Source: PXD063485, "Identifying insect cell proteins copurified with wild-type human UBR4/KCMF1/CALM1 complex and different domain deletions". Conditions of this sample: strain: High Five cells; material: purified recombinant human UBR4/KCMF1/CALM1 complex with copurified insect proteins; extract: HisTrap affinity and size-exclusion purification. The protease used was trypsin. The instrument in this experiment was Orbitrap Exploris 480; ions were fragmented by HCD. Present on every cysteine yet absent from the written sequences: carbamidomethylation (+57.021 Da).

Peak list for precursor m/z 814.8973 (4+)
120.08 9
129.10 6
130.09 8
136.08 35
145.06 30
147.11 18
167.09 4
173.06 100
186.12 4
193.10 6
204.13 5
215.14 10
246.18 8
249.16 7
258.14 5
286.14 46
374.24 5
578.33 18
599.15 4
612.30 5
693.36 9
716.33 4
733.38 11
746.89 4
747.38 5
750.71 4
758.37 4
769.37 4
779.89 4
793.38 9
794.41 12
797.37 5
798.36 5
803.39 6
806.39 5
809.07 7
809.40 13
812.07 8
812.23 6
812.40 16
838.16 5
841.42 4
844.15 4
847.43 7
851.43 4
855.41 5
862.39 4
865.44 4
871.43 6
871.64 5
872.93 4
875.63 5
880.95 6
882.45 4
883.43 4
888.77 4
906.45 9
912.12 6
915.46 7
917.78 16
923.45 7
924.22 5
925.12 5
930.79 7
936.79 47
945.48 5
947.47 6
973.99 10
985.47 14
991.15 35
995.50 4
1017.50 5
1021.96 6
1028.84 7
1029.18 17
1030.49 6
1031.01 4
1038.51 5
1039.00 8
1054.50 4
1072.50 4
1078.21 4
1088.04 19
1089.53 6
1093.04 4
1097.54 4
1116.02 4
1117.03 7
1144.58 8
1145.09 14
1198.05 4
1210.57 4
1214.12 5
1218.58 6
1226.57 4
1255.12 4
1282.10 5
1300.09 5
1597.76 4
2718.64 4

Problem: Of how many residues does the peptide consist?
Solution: Residues: 27.

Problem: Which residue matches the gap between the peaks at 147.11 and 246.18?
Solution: The residue matching the gap of 99.07 is valine (V), residue mass 99.07.

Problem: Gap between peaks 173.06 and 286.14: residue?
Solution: Gap: 113.08 | Match: leucine or isoleucine (L/I) | Residue mass: 113.08

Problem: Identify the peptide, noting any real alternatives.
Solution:
- (carb)-ELYGPDNHLVEWHRTLTTQETDGFQVK (90%)

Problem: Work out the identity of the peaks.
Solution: 120.08 is immonium F, 129.10 is y1-H2O, 130.09 is y1-NH3, 136.08 is immonium Y, 145.06 is a1, 147.11 is y1, 173.06 is b1, 215.14 is internal TL, 246.18 is y2, 258.14 is a2, 286.14 is b2, 374.24 is y3, 578.33 is y5, 693.36 is y6, 794.41 is y7, 855.41 is b21^3, 880.95 is y15^2, 917.78 is y23^3, 923.45 is y8, 936.79 is y24^3, 973.99 is y16^2, 991.15 is y25^3, 1028.84 is y26^3, 1029.18 is y26^3+i, 1038.51 is y17^2, 1088.04 is y18^2, 1144.58 is y19^2, 1145.09 is y19^2+i

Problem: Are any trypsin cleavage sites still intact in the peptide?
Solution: 1, C-terminal to R14.

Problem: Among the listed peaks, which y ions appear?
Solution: y1, y2, y3, y5, y6, y7, y8, y15, y16, y17, y18, y19, y23, y24, y25 and y26.

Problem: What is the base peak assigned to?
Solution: What appears at m/z 173.06 is b1, namely the first residue (E), charge 1+.

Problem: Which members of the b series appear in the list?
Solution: b1, b2 and b21.